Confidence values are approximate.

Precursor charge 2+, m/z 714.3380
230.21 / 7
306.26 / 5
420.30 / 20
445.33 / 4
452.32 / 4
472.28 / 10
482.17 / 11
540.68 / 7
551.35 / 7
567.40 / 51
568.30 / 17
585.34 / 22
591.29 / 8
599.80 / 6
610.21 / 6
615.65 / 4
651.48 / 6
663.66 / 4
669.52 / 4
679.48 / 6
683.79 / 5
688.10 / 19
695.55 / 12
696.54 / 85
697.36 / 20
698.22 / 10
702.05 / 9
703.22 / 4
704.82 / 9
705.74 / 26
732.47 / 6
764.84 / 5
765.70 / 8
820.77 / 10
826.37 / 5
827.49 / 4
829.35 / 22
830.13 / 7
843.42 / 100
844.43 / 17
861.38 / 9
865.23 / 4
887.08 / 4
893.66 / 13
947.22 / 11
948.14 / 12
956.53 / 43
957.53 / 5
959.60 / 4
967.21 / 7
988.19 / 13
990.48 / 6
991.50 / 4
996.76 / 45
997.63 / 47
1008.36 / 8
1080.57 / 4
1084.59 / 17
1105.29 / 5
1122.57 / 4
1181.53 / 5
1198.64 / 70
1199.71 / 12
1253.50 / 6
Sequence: TQNQLFEFNMR (0.99)
Mass error: -3.4 ppm | Matched intensity: 54% | Cleavages seen: 9 of 10 | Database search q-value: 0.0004 | Precursor neutral mass: 1426.661 Da
Fragment ions:
- y2, 306.26
- y3, 420.30
- y4, 567.40
- y5, 696.54
- y6, 843.42
- y7, 956.53
- y8, 1084.59
- y9, 1198.64
- y9^2, 599.80
- b2, 230.21
- b4, 472.28
- b5, 585.34
- b6, 732.47
- b7, 861.38
- b9, 1122.57
- b10, 1253.50
- y6-NH3, 826.37
- y9-NH3, 1181.53
- b8-H2O, 990.48
- y5 13C, 697.36
- y7 13C, 957.53
- y9 13C, 1199.71

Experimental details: Derived from Bacteroides thetaiotaomicron. Sample conditions: strain: 3731. Proteins were cut into peptides with trypsin. Fragmentation: CID; instrument: LTQ Orbitrap Classic. Fragments were measured at unit resolution, so match them within 0.5 m/z.